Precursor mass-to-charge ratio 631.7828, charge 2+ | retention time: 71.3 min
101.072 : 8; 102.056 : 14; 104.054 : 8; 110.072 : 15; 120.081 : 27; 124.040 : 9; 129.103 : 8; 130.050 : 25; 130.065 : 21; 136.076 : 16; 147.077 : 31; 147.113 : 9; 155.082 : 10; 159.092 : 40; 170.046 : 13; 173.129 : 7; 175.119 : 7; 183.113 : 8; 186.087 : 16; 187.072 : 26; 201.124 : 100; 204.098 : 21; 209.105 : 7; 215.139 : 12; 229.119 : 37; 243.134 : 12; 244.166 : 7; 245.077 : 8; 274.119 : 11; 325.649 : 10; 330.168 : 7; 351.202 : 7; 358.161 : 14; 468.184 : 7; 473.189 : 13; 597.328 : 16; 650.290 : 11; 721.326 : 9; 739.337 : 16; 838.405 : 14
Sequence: DLEDLESWANA [0.90]
Formula: C54H79N13O22
Calculated monoisotopic mass: 1261.5463 Da
Share of listed intensity explained: 44%
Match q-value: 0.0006
Observed mass: 1261.551 Da
Stretches of unproven order: D1-L2, L5-A9, N10-A11
Identified fragments:
mz,ion
102.06,imm. E
159.09,imm. W
186.09,y2-H2O+
187.07,y2-NH3+
201.12,a2+
204.10,y2+
229.12,b2+
330.17,a3+
358.16,b3+
473.19,b4+

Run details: The runs appear to be proteomic (1 µg total) injections of what may be sand samples, possibly extracted with acetic acid. They fall into two groups (e1 and e2) with three runs each. Enzyme used for proteolysis: trypsin. Fragmentation = HCD.